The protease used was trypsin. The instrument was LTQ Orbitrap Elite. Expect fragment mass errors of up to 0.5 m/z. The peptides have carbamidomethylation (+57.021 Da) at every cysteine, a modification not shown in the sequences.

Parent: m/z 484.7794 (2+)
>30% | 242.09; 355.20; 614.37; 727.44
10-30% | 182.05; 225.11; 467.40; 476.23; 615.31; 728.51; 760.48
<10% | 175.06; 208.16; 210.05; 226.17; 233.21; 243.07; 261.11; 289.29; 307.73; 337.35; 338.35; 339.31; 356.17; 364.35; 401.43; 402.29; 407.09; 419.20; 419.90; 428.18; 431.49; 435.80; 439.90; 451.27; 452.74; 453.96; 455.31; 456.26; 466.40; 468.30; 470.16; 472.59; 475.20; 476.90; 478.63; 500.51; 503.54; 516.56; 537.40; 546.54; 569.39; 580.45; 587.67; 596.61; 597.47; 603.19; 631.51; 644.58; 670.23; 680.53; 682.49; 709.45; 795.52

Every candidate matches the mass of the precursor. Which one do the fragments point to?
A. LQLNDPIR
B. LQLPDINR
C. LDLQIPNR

Option: B; peptide: LQLPDINR. The matched b and y ions number 9 for A, 12 for B and 5 for C.

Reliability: secure
Peak annotations:
- y3, 402.29
- y5, 614.37
- y6, 727.44
- y6²⁺, 364.35
- b2, 242.09
- b3, 355.20
- y6-H2O, 709.45
- b2-NH3, 225.11
- b3 13C, 356.17
- y5 13C, 615.31
- y6 13C, 728.51